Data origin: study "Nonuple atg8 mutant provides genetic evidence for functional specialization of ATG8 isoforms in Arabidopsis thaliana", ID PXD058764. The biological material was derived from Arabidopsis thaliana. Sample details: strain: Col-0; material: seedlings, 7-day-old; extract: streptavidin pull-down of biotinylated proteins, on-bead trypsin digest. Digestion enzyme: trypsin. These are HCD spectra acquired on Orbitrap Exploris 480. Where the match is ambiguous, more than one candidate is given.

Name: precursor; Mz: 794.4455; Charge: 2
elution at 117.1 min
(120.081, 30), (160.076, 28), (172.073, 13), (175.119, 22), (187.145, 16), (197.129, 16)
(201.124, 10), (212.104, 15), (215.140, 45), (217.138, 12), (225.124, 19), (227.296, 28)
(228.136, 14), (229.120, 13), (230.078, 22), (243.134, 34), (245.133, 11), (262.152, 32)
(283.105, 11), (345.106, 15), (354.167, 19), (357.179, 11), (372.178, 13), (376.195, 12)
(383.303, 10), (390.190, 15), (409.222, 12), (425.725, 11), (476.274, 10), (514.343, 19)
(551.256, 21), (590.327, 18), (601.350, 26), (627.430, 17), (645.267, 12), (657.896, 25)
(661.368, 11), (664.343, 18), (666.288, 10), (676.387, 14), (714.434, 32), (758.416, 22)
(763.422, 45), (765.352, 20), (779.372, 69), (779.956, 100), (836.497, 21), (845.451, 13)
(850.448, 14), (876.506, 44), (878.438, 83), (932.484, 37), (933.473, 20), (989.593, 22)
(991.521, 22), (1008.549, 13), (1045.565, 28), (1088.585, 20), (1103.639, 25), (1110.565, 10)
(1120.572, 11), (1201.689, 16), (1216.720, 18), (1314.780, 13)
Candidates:
1) ELELNLLSSLDTLK (prob. 99%)
Monoisotopic mass: 1586.8767 Da | Error: -0.2 ppm | Share of listed intensity explained: 22% | Bonds covered: 8 of 13 | Measured neutral mass: 1586.876 Da
Annotated peaks: 476.27 (y4) | 676.39 (y6 +SL) | 763.42 (y7 +S) | 876.51 (y8 +L) | 989.59 (y9 +L) | 1103.64 (y10 +N) | 1216.72 (y11 +L) | 243.13 (b2 +EL) | 372.18 (b3 +E) | 225.12 (b2-H2O) | 354.17 (b3-H2O) | 215.14 (a2) | 357.18 (internal-ELN)